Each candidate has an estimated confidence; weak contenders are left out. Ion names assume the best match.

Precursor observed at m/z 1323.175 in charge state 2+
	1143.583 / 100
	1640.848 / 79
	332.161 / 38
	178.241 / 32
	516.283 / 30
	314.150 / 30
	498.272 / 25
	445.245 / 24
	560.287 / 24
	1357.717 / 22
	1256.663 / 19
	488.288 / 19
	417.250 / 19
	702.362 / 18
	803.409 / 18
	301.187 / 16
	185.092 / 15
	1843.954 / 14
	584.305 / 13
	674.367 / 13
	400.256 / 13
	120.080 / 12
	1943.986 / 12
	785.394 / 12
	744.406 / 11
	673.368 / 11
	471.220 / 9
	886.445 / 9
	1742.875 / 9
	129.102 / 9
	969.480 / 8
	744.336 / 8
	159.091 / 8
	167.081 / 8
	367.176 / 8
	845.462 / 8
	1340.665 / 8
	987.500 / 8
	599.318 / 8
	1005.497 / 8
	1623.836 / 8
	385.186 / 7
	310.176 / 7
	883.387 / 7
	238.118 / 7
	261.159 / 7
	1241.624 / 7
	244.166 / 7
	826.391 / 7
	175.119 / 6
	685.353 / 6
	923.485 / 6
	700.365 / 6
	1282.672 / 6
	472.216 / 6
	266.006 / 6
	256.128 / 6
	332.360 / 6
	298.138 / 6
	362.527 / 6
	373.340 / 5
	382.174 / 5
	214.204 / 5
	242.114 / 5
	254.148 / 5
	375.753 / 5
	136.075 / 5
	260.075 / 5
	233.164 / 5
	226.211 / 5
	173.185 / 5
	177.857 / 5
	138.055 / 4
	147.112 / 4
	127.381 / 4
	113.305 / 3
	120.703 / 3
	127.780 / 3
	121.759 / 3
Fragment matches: Imm-F (120.080), y1-H2O+ (129.102), y1+ (147.112), Imm-W (159.091), b2-H2O+ (167.081), b2+ (185.092), int FL-CO (233.164), y2+ (244.166), int VGP (254.148), int FL (261.159), y3+ (301.187), b3-H2O+ (314.150), b3+ (332.161), int TPW-H2O (367.176), int TPW (385.186), y4+ (400.256), a4+ (417.250), b4+ (445.245), int PSNTA (471.220), a5+ (488.288), b5-H2O+ (498.272), b5+ (516.283), y5+ (560.287), int PSNTAL (584.305), y6+ (673.368), a6+ (674.367), b6+ (702.362), y7+ (744.406), b7-H2O+ (785.394), b7+ (803.409), y8+ (845.462), b8-H2O+ (886.445), b9-H2O+ (987.500), b9+ (1005.497), y11+ (1143.583), y12+ (1256.663), y13+ (1357.717), y15-NH3+ (1623.836), y15+ (1640.848), y18+ (1943.986)
Matches: {"PSFLAWTTTPWTLPSNTALC(cam)VGPK": "99%"}
Modified residues: carbamidomethylation on C20
Share of listed intensity explained: 73%
Source protein: Isoleucine--tRNA ligase (ileS, A0AAD1BKA8)
Observed mass: 2644.335 Da
Order not fixed by the main ion series: P1-S2, P10-W11, P14-N16

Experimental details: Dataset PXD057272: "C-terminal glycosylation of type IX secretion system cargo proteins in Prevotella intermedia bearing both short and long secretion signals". The material is from Prevotella intermedia ATCC 25611 = DSM 20706. Experimental condition: strain: ATCC 25611; medium: brain-heart infusion and tryptic soy broth with hemin, vitamin K and cysteine; time: 24 h growth. The proteins underwent trypsin digestion. For these measurements the instrument was Orbitrap Fusion Lumos.